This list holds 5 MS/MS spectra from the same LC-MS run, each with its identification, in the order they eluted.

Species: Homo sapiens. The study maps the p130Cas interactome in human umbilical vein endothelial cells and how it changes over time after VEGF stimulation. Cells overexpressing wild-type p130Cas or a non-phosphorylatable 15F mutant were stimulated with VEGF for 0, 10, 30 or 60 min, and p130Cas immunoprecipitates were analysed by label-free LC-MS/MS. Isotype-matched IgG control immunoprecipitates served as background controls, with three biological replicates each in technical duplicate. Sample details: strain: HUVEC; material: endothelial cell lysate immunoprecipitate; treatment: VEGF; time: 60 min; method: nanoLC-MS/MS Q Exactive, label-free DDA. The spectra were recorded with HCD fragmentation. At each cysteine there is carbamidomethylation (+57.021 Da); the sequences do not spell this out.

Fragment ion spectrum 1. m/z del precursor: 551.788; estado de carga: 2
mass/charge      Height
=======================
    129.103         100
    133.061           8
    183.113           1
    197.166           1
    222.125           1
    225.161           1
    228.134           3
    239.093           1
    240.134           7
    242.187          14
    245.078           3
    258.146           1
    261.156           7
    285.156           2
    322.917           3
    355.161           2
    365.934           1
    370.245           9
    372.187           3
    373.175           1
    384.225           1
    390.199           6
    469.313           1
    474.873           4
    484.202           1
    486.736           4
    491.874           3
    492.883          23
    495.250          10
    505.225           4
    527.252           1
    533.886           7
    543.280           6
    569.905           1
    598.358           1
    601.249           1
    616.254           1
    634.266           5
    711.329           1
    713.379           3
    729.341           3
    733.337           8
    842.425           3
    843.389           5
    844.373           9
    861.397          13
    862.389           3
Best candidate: LKQVEDEKN [strong]
Peak labels:
ion	m/z
y1	133.061
y2	261.156
y3	390.199
y4	505.225
y5	634.266
y6	733.337
y7	861.397
y8^2	495.250
b2	242.187
b3	370.245
b4	469.313
b5	598.358
b6	713.379
b7	842.425
y3-H2O	372.187
y3-NH3	373.175
y5-H2O	616.254
y7-H2O	843.389
y7-NH3	844.373
y8-NH3^2	486.736
b2-NH3	225.161
precursor-NH3^2	543.280
internal QV	228.134
internal EK-H2O	240.134
internal ED	245.078
internal EK	258.146

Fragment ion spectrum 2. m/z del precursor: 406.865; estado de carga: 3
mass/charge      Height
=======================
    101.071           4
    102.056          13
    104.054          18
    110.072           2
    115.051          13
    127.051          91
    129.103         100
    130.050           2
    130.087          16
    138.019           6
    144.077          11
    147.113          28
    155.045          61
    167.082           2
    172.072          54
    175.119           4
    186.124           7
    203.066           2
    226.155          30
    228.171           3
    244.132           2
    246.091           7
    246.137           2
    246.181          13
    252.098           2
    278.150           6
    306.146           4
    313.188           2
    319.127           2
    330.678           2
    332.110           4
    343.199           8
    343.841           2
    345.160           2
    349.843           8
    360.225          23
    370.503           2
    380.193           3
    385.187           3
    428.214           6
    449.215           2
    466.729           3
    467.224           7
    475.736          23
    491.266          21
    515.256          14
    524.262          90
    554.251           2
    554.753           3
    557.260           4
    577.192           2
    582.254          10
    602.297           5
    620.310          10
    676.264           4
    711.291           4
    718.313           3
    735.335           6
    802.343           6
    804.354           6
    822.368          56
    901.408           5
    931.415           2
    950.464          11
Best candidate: GNPKSDEMNVK [very strong]
Peak labels:
ion	m/z
y1	147.113
y2	246.181
y3	360.225
y4	491.266
y4^2	246.137
y5	620.310
y6	735.335
y7	822.368
y8	950.464
y8^2	475.736
y9^2	524.262
y9^3	349.843
b2	172.072
y1-H2O	129.103
y1-NH3	130.087
y2-H2O	228.171
y3-NH3	343.199
y5-H2O	602.297
y6-NH3	718.313
y7-H2O	804.354
y8-H2O^2	466.729
y9-H2O^2	515.256
b2-NH3	155.045
b3-NH3	252.098
b4-NH3	380.193
b5-NH3	467.224
b6-NH3	582.254
b7-NH3	711.291
a2	144.077
internal SD	203.066
internal PK	226.155
internal MN	246.091
internal PKS	313.188
internal SDE	332.110
internal MNV	345.160
internal PKSD	428.214
internal PKSDE	557.260
E immonium	102.056
M immonium	104.054

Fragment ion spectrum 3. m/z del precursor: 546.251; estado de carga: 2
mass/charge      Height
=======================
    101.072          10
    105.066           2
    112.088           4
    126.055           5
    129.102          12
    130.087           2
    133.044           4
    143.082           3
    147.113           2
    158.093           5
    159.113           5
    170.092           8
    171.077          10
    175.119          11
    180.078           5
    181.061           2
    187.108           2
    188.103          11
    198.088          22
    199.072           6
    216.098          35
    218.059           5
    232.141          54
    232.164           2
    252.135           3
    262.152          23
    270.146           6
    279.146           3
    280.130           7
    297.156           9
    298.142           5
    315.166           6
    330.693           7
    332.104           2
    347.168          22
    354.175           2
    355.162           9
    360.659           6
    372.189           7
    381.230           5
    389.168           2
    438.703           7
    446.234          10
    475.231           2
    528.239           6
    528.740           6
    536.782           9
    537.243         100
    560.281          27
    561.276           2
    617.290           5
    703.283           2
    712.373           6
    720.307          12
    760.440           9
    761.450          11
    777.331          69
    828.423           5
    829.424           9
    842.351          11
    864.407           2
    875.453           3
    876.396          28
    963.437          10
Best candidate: QSVGCNVDGR [very strong]
Peak labels:
ion	m/z
y1	175.119
y2	232.141
y3	347.168
y4	446.234
y5	560.281
y6	720.307
y6^2	360.659
y7	777.331
y7^2	389.168
y8	876.396
y8^2	438.703
y9	963.437
b2	216.098
b3	315.166
b4	372.189
y1-NH3	158.093
y6-NH3	703.283
b2-H2O	198.088
b2-NH3	199.072
b3-H2O	297.156
b3-NH3	298.142
b4-H2O	354.175
b4-NH3	355.162
b8-H2O	842.351
a1	101.072
a2	188.103
precursor-H2O^2	537.243
internal SV-CO	159.113
internal SV	187.108
internal GC	218.059
internal GCN	332.104
R-NH3 immonium	112.088
C(cam) immonium	133.044

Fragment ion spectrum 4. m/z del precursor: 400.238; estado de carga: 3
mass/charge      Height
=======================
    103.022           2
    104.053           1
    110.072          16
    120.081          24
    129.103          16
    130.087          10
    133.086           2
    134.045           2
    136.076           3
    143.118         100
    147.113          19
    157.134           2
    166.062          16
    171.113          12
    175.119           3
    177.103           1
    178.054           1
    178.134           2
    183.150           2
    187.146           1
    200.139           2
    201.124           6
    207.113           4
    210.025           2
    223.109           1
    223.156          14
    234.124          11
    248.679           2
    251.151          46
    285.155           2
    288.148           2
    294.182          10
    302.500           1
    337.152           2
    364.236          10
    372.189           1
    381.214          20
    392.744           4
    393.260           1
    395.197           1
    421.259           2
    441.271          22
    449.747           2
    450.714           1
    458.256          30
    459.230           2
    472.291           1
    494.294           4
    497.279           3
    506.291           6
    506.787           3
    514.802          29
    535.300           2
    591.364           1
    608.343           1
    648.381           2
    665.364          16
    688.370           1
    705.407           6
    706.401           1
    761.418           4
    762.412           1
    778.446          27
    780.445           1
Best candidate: GILHLGNISFK [very strong]
Peak labels:
ion	m/z
y1	147.113
y2	294.182
y3	381.214
y4	494.294
y5	608.343
y6	665.364
y7	778.446
y8^2	458.256
y9^2	514.802
b2	171.113
b4	421.259
b6	591.364
b7	705.407
y1-H2O	129.103
y1-NH3	130.087
y7-NH3	761.418
y8-NH3^2	449.747
y9-NH3^2	506.291
a2	143.118
a4	393.260
internal IS	201.124
internal LH-CO	223.156
internal LH	251.151
internal LGN	285.155
internal ILH	364.236
internal GNIS	372.189
H immonium	110.072
F immonium	120.081

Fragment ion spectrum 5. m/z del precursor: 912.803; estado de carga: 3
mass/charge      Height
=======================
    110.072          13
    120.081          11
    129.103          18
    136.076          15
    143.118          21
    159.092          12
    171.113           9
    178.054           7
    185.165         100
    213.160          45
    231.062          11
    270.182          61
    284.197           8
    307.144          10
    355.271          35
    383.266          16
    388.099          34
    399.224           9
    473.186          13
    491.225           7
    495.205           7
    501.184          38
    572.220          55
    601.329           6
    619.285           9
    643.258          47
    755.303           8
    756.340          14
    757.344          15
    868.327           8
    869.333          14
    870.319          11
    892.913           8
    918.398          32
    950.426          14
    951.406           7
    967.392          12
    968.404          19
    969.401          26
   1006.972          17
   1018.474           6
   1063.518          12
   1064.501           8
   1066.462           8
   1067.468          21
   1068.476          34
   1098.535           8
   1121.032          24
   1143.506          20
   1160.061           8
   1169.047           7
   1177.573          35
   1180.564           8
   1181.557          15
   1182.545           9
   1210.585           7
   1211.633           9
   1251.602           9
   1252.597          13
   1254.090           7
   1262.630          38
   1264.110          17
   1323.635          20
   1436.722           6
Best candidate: LVGILDILDEENRLPQPSDQHFTS [very strong]
Peak labels:
ion	m/z
y4	491.225
y5	619.285
y8	918.398
y10	1143.506
y15^2	892.913
y16^2	950.426
y17^2	1006.972
y18^2	1063.518
y19^2	1121.032
y20^2	1177.573
y22^2	1262.630
b2	213.160
b3	270.182
b4	383.266
y20-NH3^2	1169.047
a2	185.165
a4	355.271
internal GI-CO	143.118
internal GI	171.113
internal GIL	284.197
internal GILD	399.224
H immonium	110.072
F immonium	120.081